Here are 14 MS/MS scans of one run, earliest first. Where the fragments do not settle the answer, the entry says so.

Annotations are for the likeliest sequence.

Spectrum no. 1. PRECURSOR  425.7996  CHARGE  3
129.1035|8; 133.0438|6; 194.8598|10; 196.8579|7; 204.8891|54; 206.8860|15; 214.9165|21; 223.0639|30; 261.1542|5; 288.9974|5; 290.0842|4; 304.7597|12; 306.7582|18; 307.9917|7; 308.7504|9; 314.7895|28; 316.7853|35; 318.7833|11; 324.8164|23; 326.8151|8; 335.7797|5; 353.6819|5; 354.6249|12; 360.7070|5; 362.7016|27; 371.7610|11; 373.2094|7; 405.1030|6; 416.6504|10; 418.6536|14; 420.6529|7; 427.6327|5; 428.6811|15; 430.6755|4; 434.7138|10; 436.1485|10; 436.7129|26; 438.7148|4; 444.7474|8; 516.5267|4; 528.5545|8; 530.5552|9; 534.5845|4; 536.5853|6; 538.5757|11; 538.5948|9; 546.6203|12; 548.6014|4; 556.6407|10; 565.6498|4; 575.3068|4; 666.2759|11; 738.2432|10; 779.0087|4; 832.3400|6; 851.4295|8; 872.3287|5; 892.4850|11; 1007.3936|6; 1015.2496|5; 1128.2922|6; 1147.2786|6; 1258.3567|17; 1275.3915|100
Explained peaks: none made
Possible sequences: not identified

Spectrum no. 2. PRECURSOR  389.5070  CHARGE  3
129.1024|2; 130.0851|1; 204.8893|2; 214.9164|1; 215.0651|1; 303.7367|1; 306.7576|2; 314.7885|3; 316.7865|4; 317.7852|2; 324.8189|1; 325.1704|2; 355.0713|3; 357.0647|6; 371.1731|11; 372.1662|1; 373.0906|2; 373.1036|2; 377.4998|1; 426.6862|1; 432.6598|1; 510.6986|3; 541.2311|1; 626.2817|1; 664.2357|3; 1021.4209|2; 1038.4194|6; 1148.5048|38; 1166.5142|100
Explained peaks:
541.23	y(5)
626.28	b(5)
432.66	b(7)^2 +E(ca)A
510.70	b(9)^2 +VG
129.10	y(1)-18
130.09	y(1)-17
1166.51	p
Possible sequences:
  ERQPDEAVGK + a calcium ion in place of two protons (+37.947 Da) (site open) (40%)
  other (60%)

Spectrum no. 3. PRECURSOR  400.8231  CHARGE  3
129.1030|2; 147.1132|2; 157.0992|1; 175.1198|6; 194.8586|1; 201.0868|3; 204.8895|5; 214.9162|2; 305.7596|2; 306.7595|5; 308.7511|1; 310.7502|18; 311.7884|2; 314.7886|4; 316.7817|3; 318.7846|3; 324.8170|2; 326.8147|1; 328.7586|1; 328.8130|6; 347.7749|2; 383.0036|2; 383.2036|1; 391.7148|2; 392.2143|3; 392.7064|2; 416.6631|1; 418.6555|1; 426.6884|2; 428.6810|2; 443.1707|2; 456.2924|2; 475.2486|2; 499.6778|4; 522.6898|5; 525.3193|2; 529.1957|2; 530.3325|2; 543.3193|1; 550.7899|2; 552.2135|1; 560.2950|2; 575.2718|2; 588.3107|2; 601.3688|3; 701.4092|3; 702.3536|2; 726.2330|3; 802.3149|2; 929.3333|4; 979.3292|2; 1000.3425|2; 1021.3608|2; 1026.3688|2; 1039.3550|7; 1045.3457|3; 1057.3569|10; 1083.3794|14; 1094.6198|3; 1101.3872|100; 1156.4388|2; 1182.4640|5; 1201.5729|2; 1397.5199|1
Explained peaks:
175.12	y(1) +R
475.25	y(3) +YH
929.33	y(7)
522.69	y(8)^2 +D
1101.39	y(9) +G
157.10	b(2) +VG
726.23	b(7)
1026.37	y(8)-18
1083.38	y(9)-18
129.10	a(2)
Possible sequences:
  VGDTEGEYHR with a calcium ion in place of two protons (+37.947 Da) (unlocalised) (65%)
  other (35%)

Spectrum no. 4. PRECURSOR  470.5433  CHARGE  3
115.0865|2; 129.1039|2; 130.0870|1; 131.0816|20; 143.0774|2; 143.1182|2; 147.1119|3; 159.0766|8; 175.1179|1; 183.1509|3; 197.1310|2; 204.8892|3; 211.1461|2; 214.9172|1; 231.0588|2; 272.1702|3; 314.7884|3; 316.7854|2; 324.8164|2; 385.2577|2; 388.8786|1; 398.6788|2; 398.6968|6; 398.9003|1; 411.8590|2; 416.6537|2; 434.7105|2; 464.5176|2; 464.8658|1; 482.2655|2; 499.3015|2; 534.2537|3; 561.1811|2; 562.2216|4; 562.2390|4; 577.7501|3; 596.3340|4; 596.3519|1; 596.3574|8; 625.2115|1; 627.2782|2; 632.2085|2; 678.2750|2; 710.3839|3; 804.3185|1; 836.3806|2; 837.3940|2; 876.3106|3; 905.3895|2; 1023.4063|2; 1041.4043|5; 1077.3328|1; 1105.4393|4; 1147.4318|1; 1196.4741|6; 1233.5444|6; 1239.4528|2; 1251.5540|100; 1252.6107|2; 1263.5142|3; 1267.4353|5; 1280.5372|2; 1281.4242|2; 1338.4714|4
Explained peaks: none made
Possible sequences: unknown

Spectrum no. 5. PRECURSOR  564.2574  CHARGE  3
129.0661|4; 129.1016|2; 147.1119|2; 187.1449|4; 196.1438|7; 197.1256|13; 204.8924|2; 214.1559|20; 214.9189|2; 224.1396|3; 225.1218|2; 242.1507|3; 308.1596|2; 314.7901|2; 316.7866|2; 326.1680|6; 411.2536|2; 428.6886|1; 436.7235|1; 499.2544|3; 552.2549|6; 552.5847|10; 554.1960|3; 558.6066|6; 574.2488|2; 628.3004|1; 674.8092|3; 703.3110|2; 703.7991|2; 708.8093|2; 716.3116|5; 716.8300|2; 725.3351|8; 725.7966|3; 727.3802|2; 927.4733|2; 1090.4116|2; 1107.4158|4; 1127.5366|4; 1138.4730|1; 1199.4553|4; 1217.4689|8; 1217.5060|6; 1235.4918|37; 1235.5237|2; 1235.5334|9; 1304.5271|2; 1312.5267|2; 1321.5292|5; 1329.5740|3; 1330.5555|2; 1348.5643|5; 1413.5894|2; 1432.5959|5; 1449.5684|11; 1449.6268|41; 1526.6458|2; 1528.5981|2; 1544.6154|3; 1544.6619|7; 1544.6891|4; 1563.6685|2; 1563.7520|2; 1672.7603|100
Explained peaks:
147.11	y(1) +K
499.25	y(4) +HSQ
628.30	y(5) +E
1138.47	y(9)
1235.49	y(10) +P
1348.56	y(11) +I
674.81	y(11)^2
1449.63	y(12) +T
725.34	y(12)^2
242.15	b(2) +QI
1329.57	b(11)
708.81	b(12)^2 +S
1544.66	b(13) +Q
129.10	y(1)-18
1217.51	y(10)-18
1330.56	y(11)-18
1432.60	y(12)-17
716.31	y(12)-18^2
1544.69	y(13)-18
224.14	b(2)-18
225.12	b(2)-17
326.17	b(3)-17
1312.53	b(11)-17
1526.65	b(13)-18
214.16	a(2)
Possible sequences:
  QITIPSQEQEHSQK + a potassium ion in place of a proton (+37.956 Da) (site open) (90%)

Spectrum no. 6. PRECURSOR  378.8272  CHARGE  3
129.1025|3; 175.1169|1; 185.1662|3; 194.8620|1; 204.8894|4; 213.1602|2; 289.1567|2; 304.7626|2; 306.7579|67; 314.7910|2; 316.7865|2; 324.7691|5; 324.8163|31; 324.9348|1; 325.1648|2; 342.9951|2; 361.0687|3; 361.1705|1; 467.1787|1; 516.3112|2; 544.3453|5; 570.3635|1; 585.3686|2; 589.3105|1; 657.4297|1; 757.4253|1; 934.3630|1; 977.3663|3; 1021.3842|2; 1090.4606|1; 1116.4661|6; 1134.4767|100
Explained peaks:
175.12	y(1) +R
289.16	y(2) +N
934.36	y(7)
1021.38	y(8) +S
1134.48	p
Possible sequences:
  LSTFEETNR with a calcium ion in place of two protons (+37.947 Da); the site is not settled (40%)
  other (60%)

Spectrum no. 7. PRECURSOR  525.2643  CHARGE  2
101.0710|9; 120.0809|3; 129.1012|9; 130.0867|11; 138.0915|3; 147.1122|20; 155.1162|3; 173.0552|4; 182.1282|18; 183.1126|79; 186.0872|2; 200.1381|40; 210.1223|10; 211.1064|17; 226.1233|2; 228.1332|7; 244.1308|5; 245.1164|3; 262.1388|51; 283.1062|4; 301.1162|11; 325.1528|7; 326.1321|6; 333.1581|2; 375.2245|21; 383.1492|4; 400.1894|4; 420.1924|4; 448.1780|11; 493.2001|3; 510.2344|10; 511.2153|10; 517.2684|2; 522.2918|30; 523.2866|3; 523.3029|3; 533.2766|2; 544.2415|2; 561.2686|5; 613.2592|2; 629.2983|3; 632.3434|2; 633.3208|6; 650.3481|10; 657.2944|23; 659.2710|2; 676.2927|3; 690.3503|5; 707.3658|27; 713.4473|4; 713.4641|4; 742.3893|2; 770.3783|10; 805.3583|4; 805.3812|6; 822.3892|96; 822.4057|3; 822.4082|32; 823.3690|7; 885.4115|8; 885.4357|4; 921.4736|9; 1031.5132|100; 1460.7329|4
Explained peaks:
147.11	y(1) +K
262.14	y(2) +D
375.22	y(3) +I
522.29	y(4) +F
650.35	y(5) +Q
707.37	y(6) +G
822.41	y(7) +N(deam)
921.47	y(8) +V
228.13	b(2) +QV
400.19	b(4) +N(deam)G
129.10	y(1)-18
130.09	y(1)-17
244.13	y(2)-18
245.12	y(2)-17
632.34	y(5)-18
633.32	y(5)-17
690.35	y(6)-17
805.38	y(7)-17
210.12	b(2)-18
211.11	b(2)-17
325.15	b(3)-18
326.13	b(3)-17
383.15	b(4)-17
510.23	b(5)-18
511.22	b(5)-17
657.29	b(6)-18
770.38	b(7)-18
885.41	b(8)-18
101.07	a(1)
200.14	a(2)
173.06	int(N(deam)G)
186.09	int(GQ)
301.12	int(N(deam)GQ)
448.18	int(N(deam)GQF)
120.08	immonium F
Possible sequences:
  QVN(deam)GQFIDK (99%)
Monoisotopic mass: 1048.5189 Da
Bond coverage: 8 of 8

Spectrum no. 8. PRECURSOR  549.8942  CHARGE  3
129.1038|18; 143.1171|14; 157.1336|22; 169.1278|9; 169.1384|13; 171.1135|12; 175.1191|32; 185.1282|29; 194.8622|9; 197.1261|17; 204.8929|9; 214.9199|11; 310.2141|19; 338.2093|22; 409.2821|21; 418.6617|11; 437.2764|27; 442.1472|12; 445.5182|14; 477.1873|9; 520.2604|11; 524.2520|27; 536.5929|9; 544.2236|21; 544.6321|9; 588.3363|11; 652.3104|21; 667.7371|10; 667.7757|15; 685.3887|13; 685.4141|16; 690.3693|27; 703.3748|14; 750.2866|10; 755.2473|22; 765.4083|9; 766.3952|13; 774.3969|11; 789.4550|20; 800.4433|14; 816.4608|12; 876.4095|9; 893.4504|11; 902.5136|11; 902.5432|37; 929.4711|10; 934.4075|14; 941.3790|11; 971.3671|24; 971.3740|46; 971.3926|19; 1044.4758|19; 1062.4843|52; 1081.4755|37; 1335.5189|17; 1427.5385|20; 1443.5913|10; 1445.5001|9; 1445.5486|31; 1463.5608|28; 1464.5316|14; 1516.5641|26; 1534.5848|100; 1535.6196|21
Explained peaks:
175.12	y(1) +R
524.25	y(4) +GYE
652.31	y(5) +Q
893.45	y(7) +QL
667.78	y(10)^2 +C(cam)QD(k)
1463.56	y(11) +E
1534.58	y(12) +A
185.13	b(2) +LA
755.25	b(6)
876.41	y(7)-17
1445.55	y(11)-18
1516.56	y(12)-18
157.13	a(2)
544.22	p-17^3
Possible sequences:
  LAEC(cam)QDQLQGYER with a potassium ion in place of a proton (+37.956 Da) (unlocalised) (90%)

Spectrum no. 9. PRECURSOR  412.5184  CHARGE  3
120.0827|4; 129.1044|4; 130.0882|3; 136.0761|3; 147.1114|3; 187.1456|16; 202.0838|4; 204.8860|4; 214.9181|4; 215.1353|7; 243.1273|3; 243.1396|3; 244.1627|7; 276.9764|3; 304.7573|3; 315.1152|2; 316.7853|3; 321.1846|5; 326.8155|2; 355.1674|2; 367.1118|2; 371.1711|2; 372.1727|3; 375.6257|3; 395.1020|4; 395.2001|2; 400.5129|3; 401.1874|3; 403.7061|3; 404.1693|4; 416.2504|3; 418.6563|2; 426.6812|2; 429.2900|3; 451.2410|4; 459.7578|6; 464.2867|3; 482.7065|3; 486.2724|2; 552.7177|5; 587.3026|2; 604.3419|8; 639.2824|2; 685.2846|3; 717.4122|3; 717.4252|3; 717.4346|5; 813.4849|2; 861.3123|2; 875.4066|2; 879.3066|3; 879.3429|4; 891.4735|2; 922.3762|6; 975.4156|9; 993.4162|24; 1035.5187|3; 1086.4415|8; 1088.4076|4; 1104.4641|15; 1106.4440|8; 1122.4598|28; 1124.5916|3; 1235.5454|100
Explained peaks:
147.11	y(1) +K
244.16	y(2) +P
922.38	y(8)
993.42	y(9) +A
1122.46	y(10) +E
879.31	b(8)
130.09	y(1)-17
404.17	y(7)-18^2
975.42	y(9)-18
1104.46	y(10)-18
552.72	y(10)-18^2
215.14	a(2)
1235.55	p
Possible sequences:
  LEAPDADELPK with a calcium ion in place of two protons (+37.947 Da); the site is not settled (90%)

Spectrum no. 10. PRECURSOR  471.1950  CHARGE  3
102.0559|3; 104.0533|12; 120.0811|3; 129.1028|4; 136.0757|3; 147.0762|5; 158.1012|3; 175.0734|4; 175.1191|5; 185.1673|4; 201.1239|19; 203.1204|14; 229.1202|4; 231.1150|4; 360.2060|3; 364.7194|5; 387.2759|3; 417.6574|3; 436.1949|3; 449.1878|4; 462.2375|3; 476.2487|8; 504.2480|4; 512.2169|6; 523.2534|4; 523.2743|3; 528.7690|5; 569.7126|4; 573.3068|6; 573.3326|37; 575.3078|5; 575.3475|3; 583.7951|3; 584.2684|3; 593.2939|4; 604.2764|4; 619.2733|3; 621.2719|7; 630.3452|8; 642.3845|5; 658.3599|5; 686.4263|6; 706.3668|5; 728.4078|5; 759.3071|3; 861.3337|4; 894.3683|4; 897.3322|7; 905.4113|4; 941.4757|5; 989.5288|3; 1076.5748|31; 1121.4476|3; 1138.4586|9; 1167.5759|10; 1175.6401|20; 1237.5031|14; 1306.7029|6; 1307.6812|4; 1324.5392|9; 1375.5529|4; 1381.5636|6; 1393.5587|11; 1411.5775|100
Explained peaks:
175.12	y(1) +R
360.21	y(3) +AN
523.25	y(4) +Y
512.22	y(8)^2
1138.46	y(9) +D
1237.50	y(10) +V
619.27	y(10)^2
1324.54	y(11) +S
175.07	b(2) +SS
1121.45	y(9)-17
147.08	a(2)
120.08	immonium F
136.08	immonium Y
Possible sequences:
  SSVDEVSFYANR plus a calcium ion in place of two protons (+37.947 Da), site not determined (40%)
  other (60%)

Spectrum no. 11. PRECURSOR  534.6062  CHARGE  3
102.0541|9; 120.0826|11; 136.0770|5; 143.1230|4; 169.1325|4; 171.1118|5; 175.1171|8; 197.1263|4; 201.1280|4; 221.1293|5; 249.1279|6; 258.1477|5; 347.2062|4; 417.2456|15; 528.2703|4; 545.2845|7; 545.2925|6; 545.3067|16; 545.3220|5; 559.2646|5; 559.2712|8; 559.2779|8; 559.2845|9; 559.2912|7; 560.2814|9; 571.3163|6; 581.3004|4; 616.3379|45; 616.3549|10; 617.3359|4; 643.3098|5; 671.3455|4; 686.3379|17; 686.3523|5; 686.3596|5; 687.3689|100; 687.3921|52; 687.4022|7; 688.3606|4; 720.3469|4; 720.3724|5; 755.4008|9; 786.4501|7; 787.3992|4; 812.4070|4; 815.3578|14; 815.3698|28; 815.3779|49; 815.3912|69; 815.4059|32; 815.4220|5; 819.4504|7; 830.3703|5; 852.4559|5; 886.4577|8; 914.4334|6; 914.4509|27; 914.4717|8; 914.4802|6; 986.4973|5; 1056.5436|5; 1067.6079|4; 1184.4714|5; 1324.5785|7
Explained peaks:
175.12	y(1) +R
417.25	y(3) +LE
545.31	y(4) +Q
616.34	y(5) +A
687.37	y(6) +A
786.45	y(7) +V
571.32	b(5)
686.35	b(6) +D
815.39	b(7) +E
914.45	b(8) +V
1056.54	b(10) +AA
787.40	a(7)
886.46	a(8)
528.27	p-18^3
102.05	immonium E
617.34	y(5) isotope
Possible sequences:
  TRLEADEVAAQLER with an M+1 precursor (90%)
Monoisotopic mass: 1599.8216 Da
Bond coverage: 8 of 13

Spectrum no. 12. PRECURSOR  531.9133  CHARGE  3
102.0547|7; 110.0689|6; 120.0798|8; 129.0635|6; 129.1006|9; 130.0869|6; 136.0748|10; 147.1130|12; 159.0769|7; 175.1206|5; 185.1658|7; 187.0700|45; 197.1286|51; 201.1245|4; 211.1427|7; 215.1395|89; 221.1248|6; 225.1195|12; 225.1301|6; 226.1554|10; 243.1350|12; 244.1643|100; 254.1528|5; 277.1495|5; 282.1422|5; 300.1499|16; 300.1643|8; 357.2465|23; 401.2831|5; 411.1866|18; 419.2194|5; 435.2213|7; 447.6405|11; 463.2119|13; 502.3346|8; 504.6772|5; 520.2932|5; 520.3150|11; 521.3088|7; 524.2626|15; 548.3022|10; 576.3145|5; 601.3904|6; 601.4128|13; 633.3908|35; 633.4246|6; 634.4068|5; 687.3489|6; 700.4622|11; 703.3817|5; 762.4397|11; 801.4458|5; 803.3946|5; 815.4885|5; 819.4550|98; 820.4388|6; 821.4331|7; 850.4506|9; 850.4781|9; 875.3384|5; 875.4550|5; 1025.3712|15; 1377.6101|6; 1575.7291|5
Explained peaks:
175.12	y(1) +R
401.28	y(3) +LL
502.33	y(4) +T
601.41	y(5) +V
700.46	y(6) +V
524.26	y(9)^2 +GHD(ca)
447.64	b(8)^2
110.07	immonium H
Possible sequences:
  ATDC(cam)VGHDVVTLLR, carrying a calcium ion in place of two protons (+37.947 Da) at an undetermined site (40%)
  other (60%)

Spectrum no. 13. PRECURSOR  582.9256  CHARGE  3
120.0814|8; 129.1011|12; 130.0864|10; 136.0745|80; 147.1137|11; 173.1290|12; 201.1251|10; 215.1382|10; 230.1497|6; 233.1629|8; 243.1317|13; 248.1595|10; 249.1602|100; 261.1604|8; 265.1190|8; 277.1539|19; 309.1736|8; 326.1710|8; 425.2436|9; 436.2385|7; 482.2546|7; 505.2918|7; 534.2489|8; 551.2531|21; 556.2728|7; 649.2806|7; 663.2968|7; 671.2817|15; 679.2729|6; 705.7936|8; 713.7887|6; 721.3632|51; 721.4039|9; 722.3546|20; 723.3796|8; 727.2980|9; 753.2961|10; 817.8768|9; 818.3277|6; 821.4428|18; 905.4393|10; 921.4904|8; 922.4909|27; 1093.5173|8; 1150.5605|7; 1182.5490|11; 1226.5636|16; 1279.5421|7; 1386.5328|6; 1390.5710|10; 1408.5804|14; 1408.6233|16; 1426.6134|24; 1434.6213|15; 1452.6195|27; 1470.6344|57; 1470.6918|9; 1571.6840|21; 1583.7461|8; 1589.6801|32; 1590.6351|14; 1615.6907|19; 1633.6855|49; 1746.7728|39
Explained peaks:
147.11	y(1) +K
248.16	y(2) +T
505.29	y(5) +SGL
556.27	y(11)^2
1226.56	y(12) +D
1470.63	y(14) +ED
1633.69	y(15) +Y
277.15	b(2) +LY
1386.53	b(13)
129.10	y(1)-18
130.09	y(1)-17
230.15	y(2)-18
201.13	y(4)-17^2
1093.52	y(11)-18
1452.62	y(14)-18
727.30	y(14)-17^2
1615.69	y(15)-18
249.16	a(2)
1746.77	p
215.14	int(LT)
136.07	immonium Y
Possible sequences:
  LYEDDETPGALSGLTK + a calcium ion in place of two protons (+37.947 Da) (site open) (90%)

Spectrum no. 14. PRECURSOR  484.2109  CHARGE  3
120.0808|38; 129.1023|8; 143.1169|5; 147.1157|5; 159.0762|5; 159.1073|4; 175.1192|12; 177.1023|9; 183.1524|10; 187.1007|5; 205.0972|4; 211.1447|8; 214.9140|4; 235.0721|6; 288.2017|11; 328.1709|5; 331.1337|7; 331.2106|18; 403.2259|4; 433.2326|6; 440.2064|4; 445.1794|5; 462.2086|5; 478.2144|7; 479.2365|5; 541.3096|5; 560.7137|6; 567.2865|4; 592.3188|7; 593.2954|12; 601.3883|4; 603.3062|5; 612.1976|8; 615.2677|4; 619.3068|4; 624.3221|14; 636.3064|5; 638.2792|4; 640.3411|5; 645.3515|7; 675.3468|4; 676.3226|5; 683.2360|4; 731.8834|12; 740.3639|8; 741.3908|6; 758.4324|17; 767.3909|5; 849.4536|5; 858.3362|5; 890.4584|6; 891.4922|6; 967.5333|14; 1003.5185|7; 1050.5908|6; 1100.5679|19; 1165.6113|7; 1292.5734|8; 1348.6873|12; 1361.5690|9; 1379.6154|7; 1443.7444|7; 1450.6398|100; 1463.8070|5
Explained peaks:
175.12	y(1) +R
331.21	y(3) +GV
593.30	y(5) +FD
740.36	y(6) +F
1292.57	y(11)
1379.62	y(12) +S
159.08	b(2) +AS
612.20	b(6)
858.34	b(8) +VF
638.28	y(11)-17^2
1361.57	y(12)-18
478.21	p-18^3
1450.64	p
120.08	immonium F
Possible sequences:
  ASNTAEVFFDGVR with a calcium ion in place of two protons (+37.947 Da); the site is not settled (90%)

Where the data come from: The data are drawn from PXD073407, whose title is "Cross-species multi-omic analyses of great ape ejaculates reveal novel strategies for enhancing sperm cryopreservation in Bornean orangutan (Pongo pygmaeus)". The study covers Pan troglodytes and Pongo pygmaeus. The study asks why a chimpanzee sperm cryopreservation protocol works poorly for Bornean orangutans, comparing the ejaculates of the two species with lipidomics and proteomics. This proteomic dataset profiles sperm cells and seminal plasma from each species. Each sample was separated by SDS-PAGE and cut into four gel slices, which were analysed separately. Conditions of this sample: material: sperm cells. The protein sample was treated with trypsin for digestion. The instrument used was Orbitrap Fusion.